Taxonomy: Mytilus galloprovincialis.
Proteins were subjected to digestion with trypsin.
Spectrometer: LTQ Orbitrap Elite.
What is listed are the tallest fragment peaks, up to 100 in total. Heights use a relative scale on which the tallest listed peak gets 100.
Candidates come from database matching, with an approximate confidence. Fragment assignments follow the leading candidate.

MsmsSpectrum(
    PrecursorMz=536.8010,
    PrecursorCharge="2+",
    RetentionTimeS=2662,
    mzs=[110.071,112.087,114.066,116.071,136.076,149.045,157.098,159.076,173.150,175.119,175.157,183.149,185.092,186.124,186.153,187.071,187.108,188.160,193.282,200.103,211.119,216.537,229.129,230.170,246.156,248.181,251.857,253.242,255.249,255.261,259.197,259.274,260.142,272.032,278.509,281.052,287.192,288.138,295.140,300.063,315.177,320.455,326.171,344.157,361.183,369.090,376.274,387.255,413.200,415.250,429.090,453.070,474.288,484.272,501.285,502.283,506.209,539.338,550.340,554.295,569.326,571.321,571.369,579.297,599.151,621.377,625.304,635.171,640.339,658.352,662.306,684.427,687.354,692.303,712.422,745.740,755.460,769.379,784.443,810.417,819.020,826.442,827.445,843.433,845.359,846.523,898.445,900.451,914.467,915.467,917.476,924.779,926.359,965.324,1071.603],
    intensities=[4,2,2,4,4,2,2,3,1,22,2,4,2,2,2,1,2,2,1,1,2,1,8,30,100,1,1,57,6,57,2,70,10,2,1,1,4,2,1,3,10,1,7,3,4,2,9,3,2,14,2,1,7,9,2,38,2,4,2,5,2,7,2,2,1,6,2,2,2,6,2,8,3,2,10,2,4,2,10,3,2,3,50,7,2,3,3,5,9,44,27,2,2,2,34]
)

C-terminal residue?
R, that is, arginine.

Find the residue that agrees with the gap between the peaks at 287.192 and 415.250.
It works out to 128.058, which fits glutamine (Q) (residue mass 128.059).

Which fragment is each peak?
175.119 = y1 +R; 246.156 = y2 +A; 361.183 = y3 +D; 571.321 = y5 +PI; 658.352 = y6 +S; 287.192 = b1 +(tmt)-G; 415.250 = b2 +Q; 502.283 = b3 +S; 712.422 = b5 +PI; 827.445 = b6 +D; 229.129 = y2-NH3; 344.157 = y3-NH3; 554.295 = y5-NH3; 640.339 = y6-H2O; 769.379 = y7-NH3; 484.272 = b3-H2O; 810.417 = b6-NH3; 259.197 = a1; 387.255 = a2; 474.288 = a3; 684.427 = a5; 326.171 = PID internal; 413.200 = SPID internal; 112.087 = immonium R-NH3; 230.170 = intact tag

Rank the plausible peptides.
(tmt)-GQSPIDAR
Confidence: very strong, 98%

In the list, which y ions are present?
y1, y2, y3, y5 and y6.

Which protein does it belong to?
Uncharacterized protein (MGAL_10B060904, A0A8B6ECQ5), residues 816 to 823.

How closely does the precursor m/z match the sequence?
The calculated value is m/z 536.8011, and the resulting error is -0.1 ppm.